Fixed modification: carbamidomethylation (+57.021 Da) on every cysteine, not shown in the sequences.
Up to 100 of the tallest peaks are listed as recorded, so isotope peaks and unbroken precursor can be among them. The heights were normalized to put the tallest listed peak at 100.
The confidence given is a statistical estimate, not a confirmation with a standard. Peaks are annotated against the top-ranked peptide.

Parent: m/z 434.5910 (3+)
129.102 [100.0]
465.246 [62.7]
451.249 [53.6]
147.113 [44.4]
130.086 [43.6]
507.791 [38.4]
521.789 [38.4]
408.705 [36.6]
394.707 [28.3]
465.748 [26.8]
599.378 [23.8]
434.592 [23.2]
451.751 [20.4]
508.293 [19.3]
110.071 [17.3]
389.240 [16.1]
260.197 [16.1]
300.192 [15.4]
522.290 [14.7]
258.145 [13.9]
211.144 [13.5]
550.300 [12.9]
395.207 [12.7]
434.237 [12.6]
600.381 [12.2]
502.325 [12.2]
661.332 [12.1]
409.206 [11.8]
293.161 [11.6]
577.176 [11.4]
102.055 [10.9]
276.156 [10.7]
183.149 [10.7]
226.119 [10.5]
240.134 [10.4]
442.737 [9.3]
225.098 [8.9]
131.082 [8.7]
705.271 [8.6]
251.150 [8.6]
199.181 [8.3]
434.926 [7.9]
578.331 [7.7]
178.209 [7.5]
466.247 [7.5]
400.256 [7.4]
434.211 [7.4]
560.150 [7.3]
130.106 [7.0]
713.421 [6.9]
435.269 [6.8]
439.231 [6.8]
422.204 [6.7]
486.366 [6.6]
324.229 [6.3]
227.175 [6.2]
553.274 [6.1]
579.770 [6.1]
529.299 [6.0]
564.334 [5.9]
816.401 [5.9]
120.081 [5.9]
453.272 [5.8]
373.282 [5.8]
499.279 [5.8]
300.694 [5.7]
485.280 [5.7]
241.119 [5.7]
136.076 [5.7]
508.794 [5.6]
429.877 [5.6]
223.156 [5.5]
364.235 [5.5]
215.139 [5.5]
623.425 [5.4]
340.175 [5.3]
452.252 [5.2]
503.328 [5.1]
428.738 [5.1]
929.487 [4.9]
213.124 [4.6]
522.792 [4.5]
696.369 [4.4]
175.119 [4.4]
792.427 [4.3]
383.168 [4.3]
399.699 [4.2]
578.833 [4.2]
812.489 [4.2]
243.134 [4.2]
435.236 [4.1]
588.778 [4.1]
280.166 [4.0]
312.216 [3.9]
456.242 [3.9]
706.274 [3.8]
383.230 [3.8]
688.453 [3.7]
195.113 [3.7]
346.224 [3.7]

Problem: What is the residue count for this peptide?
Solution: Number of residues: 11.

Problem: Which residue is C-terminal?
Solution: Lysine, i.e. K.

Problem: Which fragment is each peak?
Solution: y1 = 147.113; y2 = 260.197; y3 = 373.282; y4 = 486.366; b7 = 816.401; b7^2+ = 408.705; b8 = 929.487; b8^2+ = 465.246; b9^2+ = 521.789; b10^2+ = 578.331; y1-H2O = 129.102; y1-NH3 = 130.086; b7-H2O^2+ = 399.699; b8-H2O^2+ = 456.242; parent^3+ = 434.592; E immonium = 102.055; y1-H2O 13C = 130.106; b7^2+ 13C = 409.206; parent^3+ 13C = 434.926; b8^2+ 13C = 465.748; b8^2+ 13C2 = 466.247; b9^2+ 13C = 522.290; b9^2+ 13C2 = 522.792; b10^2+ 13C = 578.833

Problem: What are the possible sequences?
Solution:
1) KSDKELN[Deamidated]LIIK | 90%

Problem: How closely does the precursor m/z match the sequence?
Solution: -6.9 ppm, based on a calculated m/z of 434.5940.

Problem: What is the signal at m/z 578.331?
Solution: m/z 578.331: b10^2+, the first 10 residues (KSDKELNLII), charge 2+.